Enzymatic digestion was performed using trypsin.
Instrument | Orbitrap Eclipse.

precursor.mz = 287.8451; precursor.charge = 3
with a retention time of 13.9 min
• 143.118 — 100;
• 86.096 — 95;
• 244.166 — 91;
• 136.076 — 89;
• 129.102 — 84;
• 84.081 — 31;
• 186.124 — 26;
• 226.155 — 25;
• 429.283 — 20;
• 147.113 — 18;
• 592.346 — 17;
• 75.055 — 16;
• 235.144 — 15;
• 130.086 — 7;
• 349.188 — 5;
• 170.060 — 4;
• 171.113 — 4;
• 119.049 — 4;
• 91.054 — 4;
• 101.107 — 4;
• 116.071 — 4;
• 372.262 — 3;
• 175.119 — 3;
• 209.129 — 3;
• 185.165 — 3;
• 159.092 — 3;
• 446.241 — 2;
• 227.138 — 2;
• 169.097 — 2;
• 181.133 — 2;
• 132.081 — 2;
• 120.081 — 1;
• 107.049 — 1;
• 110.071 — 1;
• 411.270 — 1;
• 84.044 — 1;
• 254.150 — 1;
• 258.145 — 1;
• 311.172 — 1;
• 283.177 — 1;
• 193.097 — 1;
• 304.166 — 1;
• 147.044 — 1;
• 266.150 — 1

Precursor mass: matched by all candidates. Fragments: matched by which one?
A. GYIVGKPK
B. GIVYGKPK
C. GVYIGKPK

Answer: B
Matched b and y ions by option: 4 for A, 6 for B and 4 for C.

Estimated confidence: very high, 99%
Annotated peaks:
m/z 84.081: imm K-NH3
m/z 86.096: imm L/I
m/z 101.107: imm K
m/z 129.102: y1-H2O+
m/z 130.086: y1-NH3+
m/z 136.076: imm Y
m/z 143.118: a2+
m/z 147.113: y1+
m/z 171.113: b2+
m/z 186.124: int GK
m/z 226.155: y2-H2O+
m/z 227.138: y2-NH3+
m/z 244.166: y2+
m/z 283.177: int GKP
m/z 349.188: int YGK
m/z 372.262: y3+
m/z 411.270: y4-H2O+
m/z 429.283: y4+
m/z 446.241: int YGKP
m/z 592.346: y5+